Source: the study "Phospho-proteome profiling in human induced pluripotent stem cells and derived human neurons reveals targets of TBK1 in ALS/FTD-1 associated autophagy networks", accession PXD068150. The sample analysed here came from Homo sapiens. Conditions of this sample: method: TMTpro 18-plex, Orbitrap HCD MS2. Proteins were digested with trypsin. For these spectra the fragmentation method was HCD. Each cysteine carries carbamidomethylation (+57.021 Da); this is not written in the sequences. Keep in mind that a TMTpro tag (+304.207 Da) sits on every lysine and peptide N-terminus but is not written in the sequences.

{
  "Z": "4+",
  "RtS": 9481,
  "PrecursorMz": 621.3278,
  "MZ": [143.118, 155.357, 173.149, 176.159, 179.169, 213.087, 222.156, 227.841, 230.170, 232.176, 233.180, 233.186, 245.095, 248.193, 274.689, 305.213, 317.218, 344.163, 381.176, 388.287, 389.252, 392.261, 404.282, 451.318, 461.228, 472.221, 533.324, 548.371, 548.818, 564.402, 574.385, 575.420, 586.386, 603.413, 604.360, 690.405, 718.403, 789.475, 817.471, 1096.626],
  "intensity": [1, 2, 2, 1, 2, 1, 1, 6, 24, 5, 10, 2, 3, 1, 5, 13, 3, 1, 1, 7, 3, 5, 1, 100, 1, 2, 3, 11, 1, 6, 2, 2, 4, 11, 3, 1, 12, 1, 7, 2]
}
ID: VEANVPM(+15.99)VQPDVS(+79.97)PAPK (0.99)
Modified residues: oxidation on M7 and phosphorylation on S13
Elemental formula: C94[13C]14H179N22[15N]4O35PS
Explained intensity: 62%
Bonds covered: 7 of 16
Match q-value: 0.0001
Protein: NHS-like protein 1 (NHSL1, Q5SYE7)
Position in protein: 1280-1296
Measured neutral mass: 2481.282 Da
Order not shown by the fragments: P6-A15
Fragment matches: 451.318 = y1; 548.371 = y2; 274.689 = y2 2+; 404.282 = b1; 533.324 = b2; 604.360 = b3; 718.403 = b4; 817.471 = b5; 1096.626 = y8-H3PO4; 548.818 = y8-H3PO4 2+; 690.405 = a4; 789.475 = a5; 213.087 = internal-PD; 245.095 = internal-PM(+15.99); 344.163 = internal-VPM(+15.99); 472.221 = internal-PM(+15.99)VQ; 305.213 = intact tag